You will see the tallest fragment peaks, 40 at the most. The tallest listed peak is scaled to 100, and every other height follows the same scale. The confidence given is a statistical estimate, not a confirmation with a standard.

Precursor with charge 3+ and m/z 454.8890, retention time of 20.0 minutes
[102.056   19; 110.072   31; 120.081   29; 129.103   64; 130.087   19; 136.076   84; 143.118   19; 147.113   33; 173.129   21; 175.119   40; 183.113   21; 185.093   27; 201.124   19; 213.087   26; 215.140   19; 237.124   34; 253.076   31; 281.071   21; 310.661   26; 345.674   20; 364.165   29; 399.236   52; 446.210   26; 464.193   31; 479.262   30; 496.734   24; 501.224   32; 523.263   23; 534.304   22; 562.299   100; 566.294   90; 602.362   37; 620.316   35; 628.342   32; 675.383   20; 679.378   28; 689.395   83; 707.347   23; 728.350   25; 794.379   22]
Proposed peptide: QEITYNLHGC(+57.02)K
Est. probability: 0.99
PTMs: carbamidomethylation on C10
Precursor mass error: +3.9 ppm
Bond coverage: 6 of 10
Measured neutral mass: 1361.645 Da
Cleavage: one end was not made by the enzyme
Order taken from the database: Q1-I3, N6-L7, G9-C10
Fragment assignments: imm E 102.056, imm H 110.072, y1-H2O+ 129.103, y1-NH3+ 130.087, imm Y 136.076, y1+ 147.113, y3+ 364.165, y7++ 446.210, y8++ 496.734, y4+ 501.224, y6+ 728.350

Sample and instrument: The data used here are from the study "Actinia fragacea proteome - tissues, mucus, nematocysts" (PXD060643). Sample organism: Actinia fragacea. Sample conditions: extract: SDT buffer protein extract, trypsin digest. Digestion protease: trypsin. For these measurements the instrument was Q Exactive HF and fragmentation was done by HCD.